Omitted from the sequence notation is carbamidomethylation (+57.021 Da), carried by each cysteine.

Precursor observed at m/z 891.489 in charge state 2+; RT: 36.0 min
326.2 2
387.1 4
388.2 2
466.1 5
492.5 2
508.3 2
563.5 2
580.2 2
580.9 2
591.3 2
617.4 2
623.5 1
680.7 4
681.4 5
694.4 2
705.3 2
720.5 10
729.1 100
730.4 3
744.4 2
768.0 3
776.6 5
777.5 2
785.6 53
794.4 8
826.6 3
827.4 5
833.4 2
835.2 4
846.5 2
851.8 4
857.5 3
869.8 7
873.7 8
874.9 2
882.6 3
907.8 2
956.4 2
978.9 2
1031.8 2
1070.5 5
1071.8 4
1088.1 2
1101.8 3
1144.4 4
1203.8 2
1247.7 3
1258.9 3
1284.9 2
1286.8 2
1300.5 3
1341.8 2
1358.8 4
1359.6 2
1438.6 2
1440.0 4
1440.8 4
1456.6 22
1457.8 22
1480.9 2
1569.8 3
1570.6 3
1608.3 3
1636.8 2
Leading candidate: VILPCEYLLTNYKR (confidence 0.99)
Share of listed intensity explained: 63%
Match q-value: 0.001
Protein match: Centromere/microtubule binding protein cbf5, putative (Tb10.100.0060, Q38CM1)
Position in protein: 265-278
Precursor neutral mass: 1780.963 Da
Fragment ions:
326.2 2 b3
387.1 4 none
388.2 2 none
466.1 5 y3
492.5 2 none
508.3 2 none
563.5 2 none
580.2 2 y4
580.9 2 none
591.3 2 none
617.4 2 none
623.5 1 none
680.7 4 none
681.4 5 y5
694.4 2 none
705.3 2 none
720.5 10 none
729.1 100 y11 2+
730.4 3 none
744.4 2 none
768.0 3 none
776.6 5 none
777.5 2 none
785.6 53 y12 2+
794.4 8 y6
826.6 3 none
827.4 5 none
833.4 2 none
835.2 4 none
846.5 2 none
851.8 4 none
857.5 3 b7-H2O
869.8 7 none
873.7 8 none
874.9 2 none
882.6 3 prec-H2O 2+
907.8 2 none
956.4 2 none
978.9 2 none
1031.8 2 none
1070.5 5 y8
1071.8 4 none
1088.1 2 none
1101.8 3 none
1144.4 4 none
1203.8 2 none
1247.7 3 none
1258.9 3 none
1284.9 2 none
1286.8 2 none
1300.5 3 none
1341.8 2 none
1358.8 4 none
1359.6 2 none
1438.6 2 y11-H2O
1440.0 4 none
1440.8 4 none
1456.6 22 y11
1457.8 22 y11 13C
1480.9 2 none
1569.8 3 y12
1570.6 3 y12 13C
1608.3 3 none
1636.8 2 none

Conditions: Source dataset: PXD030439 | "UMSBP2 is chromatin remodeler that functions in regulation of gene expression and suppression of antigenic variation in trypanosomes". Origin (species): Trypanosoma brucei. Experimental condition: material: cell lysate; treatment: affinity pull-down with TbUMSBP2 bait; extract: high-salt eluate, SDS-PAGE gel band, tryptic digest. The sample was digested using trypsin. Instrument = LTQ Orbitrap; fragmentation = CID. The fragment scans are low resolution (about ±0.5 m/z).